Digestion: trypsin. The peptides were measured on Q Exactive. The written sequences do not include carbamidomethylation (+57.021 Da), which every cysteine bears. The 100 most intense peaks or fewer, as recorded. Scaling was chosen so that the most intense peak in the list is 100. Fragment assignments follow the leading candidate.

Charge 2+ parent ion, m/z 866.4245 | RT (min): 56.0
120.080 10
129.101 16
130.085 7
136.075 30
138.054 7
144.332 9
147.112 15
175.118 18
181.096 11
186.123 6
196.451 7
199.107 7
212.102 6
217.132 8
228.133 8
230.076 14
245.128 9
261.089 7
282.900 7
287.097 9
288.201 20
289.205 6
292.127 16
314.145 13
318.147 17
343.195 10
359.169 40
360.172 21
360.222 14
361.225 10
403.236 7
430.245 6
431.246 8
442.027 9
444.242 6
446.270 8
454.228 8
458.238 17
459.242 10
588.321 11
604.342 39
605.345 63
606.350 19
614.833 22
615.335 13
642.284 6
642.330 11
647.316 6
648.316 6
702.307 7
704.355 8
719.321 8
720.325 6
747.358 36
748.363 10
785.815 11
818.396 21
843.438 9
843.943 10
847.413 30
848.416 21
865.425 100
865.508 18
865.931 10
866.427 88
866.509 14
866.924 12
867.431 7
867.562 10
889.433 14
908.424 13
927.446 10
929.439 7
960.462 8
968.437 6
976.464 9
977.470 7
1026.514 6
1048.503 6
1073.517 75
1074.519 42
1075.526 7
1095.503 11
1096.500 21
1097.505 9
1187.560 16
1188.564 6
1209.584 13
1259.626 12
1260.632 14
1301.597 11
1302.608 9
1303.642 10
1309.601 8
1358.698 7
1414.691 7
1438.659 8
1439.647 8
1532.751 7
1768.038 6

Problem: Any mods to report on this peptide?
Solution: Modified: yes (oxidation on M3).

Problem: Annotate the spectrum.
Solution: 175.118: y1 | 318.147: b3 | 642.284: b6-NH3 | 747.358: y7 | 748.363: y7 13C | 818.396: y8 | 889.433: y9 | 968.437: b10-NH3 | 976.464: y10 | 977.470: y10 13C | 1073.517: y11 | 1074.519: y11 13C | 1075.526: y11 13C2 | 1187.560: y12 | 1188.564: y12 13C | 1301.597: y13 | 1302.608: y13 13C | 1414.691: y14

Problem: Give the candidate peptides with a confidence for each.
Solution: LGM(+15.99)INNPSAAPSAETSR, 99%

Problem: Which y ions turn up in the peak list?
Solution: y1, y7, y8, y9, y10, y11, y12, y13 and y14.